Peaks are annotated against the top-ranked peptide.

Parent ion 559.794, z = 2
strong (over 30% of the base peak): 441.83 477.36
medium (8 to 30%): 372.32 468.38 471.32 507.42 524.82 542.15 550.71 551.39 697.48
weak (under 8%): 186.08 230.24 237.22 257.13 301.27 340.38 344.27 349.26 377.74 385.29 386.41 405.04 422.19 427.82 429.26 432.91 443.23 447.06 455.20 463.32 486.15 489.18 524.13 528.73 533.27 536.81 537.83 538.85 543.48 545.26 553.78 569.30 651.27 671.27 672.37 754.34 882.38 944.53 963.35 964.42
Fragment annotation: 651.27 (y6), 468.38 (b2 +[+229.1629]-TH), 569.30 (b3 +T), 697.48 (b4 +Q), 349.26 (b4++), 441.83 (b6++ +GQ), 477.36 (b7++ +A), 550.71 (p-H2O++)
Peptide: [+229.1629]-THTQGQAF - firm, 99%
Modified residues: a TMT 6/10/11-plex tag on the N-terminus
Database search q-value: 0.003
Source protein: 116 kDa U5 small nuclear ribonucleoprotein component (Eftud2, O08810)
Protein positions: 888-895
Protein's organism: Mus musculus
Measured neutral mass: 1117.573 Da
Peptide ends: one end was not made by the enzyme
Order taken from the database: T1-H2, G5-Q6

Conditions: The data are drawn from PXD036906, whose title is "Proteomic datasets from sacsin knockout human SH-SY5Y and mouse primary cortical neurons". The sample was obtained from Mus musculus. The digesting enzyme was trypsin. Spectra were acquired by CID fragmentation. Fragments were measured at unit resolution, so match them within 0.5 m/z.